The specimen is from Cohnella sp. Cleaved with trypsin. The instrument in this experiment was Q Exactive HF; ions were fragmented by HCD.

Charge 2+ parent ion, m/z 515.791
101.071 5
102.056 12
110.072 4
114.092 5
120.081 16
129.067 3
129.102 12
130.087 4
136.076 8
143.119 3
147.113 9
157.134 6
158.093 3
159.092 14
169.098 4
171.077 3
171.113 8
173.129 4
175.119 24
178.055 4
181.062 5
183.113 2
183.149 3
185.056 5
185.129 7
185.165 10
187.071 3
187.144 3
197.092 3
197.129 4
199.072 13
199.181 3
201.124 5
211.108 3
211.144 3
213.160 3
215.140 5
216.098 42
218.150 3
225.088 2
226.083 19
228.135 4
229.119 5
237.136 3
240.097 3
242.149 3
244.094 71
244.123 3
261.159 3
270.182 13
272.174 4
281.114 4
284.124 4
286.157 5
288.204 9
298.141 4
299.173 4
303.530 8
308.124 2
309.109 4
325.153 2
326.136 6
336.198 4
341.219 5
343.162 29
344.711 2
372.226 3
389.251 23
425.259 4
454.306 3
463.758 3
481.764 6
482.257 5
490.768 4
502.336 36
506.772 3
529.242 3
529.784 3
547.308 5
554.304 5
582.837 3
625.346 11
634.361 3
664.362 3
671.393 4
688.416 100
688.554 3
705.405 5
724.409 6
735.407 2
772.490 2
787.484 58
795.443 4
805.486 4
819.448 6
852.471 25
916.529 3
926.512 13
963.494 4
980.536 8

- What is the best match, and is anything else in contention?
  NEVWLTLR
Conf.: 99%

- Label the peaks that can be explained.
  102.056	E immonium
158.093	y1-NH3
159.092	W immonium
175.119	y1
187.144	int. LT-CO
197.129	int. LT-H2O
201.124	int. EV-CO
211.108	int. EV-H2O
215.140	int. LT
216.098	a2
226.083	b2-H2O
229.119	int. EV
244.094	b2
286.157	int. VW
288.204	y2
325.153	b3-H2O
326.136	b3-NH3
336.198	y5-NH3++
343.162	b3
344.711	y5++
372.226	y3-NH3
389.251	y3
502.336	y4
529.242	b4
671.393	y5-NH3
688.416	y5
787.484	y6
916.529	y7
Apparently also in the isolation window: IGVLALQGAVAEHIR, charge 3, m/z 516.31; its peaks: b2 171.113, b3 270.182, b5 454.306, y4 554.304, y5 625.346, y6 724.409, y8 852.471, y9 980.536